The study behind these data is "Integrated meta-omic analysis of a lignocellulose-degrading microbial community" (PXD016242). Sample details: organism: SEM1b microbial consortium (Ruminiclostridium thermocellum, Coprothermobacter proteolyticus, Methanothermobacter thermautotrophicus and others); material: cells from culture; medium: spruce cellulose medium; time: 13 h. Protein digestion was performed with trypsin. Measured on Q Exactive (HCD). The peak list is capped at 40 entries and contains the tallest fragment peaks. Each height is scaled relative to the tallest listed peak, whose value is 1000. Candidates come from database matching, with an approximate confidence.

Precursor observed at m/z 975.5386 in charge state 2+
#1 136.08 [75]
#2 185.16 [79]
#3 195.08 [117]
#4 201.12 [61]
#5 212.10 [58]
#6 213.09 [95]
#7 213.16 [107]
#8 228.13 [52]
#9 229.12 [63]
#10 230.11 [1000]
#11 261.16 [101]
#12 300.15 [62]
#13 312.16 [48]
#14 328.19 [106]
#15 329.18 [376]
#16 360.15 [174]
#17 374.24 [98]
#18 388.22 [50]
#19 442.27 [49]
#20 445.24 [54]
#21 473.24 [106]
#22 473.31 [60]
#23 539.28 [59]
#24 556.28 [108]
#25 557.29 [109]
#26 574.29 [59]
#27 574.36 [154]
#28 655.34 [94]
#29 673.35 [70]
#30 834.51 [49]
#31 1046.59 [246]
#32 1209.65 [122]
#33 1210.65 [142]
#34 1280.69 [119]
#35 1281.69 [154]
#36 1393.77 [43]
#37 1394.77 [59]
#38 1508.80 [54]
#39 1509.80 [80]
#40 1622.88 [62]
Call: TQVLDIAYPDFITVLNK (90%)
Elemental formula: C91H144N20O27
Monoisotopic mass: 1949.0510 Da
Mass error: +6.0 ppm
Matched intensity: 91%
Bonds covered: 12 of 16
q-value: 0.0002
From protein: 3-phosphoshikimate 1-carboxyvinyltransferase (aroA, A3DGD9)
Organism: Acetivibrio thermocellus
Order not shown by the fragments: T1-Q2, P9-D10, F11-I12, N16-K17
Fragment matches: 230.11 (b2); 329.18 (b3); 1046.59 (y9); 360.15 (internal-PDF); 574.36 (y5); 1281.69 (y11 iso1); 1210.65 (y10 iso1); 1209.65 (y10); 1280.69 (y11); 557.29 (b5); 213.16 (internal-VL); 473.24 (internal-PDFI); 328.19 (internal-VLD); 261.16 (y2); 374.24 (y3); 213.09 (b2-NH3); 1509.80 (y13 iso1); 185.16 (internal-VL-CO); 136.08 (imm Y); 673.35 (internal-PDFITV); 229.12 (internal-LD); 300.15 (internal-DIA); 201.12 (internal-TV); 473.31 (y4); 539.28 (b5-H2O); 574.29 (internal-PDFIT); 1394.77 (y12 iso1); 212.10 (b2-H2O); 445.24 (internal-IAYP); 1508.80 (y13); 228.13 (internal-QV); 442.27 (b4); 834.51 (y7); 312.16 (b3-NH3); 1393.77 (y12)